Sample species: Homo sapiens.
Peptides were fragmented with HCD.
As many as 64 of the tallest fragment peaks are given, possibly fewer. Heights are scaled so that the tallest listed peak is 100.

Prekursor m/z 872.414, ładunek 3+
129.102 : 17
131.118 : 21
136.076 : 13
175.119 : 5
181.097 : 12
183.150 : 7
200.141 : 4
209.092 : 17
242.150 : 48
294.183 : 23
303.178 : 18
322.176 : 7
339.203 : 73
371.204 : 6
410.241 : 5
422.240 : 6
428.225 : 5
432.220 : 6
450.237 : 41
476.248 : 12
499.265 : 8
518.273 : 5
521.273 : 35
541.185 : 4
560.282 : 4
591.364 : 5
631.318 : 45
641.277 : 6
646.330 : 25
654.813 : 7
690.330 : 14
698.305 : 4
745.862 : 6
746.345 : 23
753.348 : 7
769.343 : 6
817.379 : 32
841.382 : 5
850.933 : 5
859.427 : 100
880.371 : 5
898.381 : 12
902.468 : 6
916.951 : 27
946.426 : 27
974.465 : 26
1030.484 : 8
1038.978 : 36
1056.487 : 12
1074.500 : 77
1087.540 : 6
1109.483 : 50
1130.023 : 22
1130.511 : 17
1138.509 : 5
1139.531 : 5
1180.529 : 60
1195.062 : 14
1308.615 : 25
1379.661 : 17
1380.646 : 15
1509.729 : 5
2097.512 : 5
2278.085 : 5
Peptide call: EPLQAEDDPLQAKAYEADAQEQR (confidence 99%)
Modifications: none; Taxon: Homo sapiens
Peak annotations: 136.076 (Y immonium), 175.119 (y1), 200.141 (int. AK), 209.092 (b2-18), 242.150 (int. LQ), 303.178 (y2), 322.176 (b3-18), 339.203 (int. PLQ), 410.241 (int. PLQA), 432.220 (y3), 450.237 (b4-18), 521.273 (b5-18), 560.282 (y4), 631.318 (y5), 654.813 (y11(2+)), 690.330 (y12(2+)), 745.862 (y13-17(2+)), 746.345 (y6), 817.379 (y7), 859.427 (y15(2+)), 880.371 (b8-18), 898.381 (b8), 916.951 (y16(2+)), 946.426 (y8), 974.465 (y17(2+)), 1030.484 (y18-17(2+)), 1038.978 (y18(2+)), 1074.500 (y19(2+)), 1109.483 (y9), 1130.023 (y20-17(2+)), 1138.509 (y20(2+)), 1180.529 (y10), 1195.062 (y21(2+)), 1308.615 (y11), 1379.661 (y12)